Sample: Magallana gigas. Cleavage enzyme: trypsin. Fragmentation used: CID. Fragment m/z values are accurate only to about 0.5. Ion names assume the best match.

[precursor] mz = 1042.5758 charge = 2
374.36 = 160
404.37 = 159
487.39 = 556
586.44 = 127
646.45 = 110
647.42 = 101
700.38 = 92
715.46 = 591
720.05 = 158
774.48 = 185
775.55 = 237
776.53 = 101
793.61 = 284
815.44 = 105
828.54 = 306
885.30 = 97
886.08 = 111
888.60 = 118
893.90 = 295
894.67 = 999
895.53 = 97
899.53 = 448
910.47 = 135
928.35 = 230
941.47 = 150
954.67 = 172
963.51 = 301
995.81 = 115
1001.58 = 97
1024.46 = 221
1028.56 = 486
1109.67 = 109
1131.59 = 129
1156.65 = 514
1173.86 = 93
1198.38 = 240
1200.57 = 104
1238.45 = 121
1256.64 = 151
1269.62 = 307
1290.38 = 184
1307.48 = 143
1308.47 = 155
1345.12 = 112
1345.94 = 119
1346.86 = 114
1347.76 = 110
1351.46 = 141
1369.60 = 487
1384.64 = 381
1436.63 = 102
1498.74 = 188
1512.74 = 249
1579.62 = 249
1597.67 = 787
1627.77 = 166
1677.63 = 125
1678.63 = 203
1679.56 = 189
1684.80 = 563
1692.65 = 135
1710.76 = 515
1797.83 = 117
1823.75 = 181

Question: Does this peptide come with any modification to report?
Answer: No, there is none to report.

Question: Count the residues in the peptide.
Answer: Residues: 19.

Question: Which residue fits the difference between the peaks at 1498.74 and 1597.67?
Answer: The spacing comes out at 98.93. That corresponds to valine (V), residue mass 99.07.

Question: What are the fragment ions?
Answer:
1597.67 b15
715.46 y6
1684.80 y15
487.39 y4
1710.76 b16
1156.65 y10
1369.60 b13
1028.56 y9
899.53 y16^2+
1384.64 y12
1269.62 y11
828.54 y7
963.51 y17^2+
1512.74 y13
1579.62 b15-H2O
928.35 b9
1498.74 b14
1823.75 b17
1627.77 y14
374.36 y3
1256.64 b12
941.47 y8
1351.46 b13-H2O
910.47 b9-H2O
1692.65 b16-H2O
586.44 y5
1238.45 b12-H2O
1797.83 y16
815.44 b8
700.38 b7

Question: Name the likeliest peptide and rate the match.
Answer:
* SAQLGDQDIQSLIEVLLNK - 90%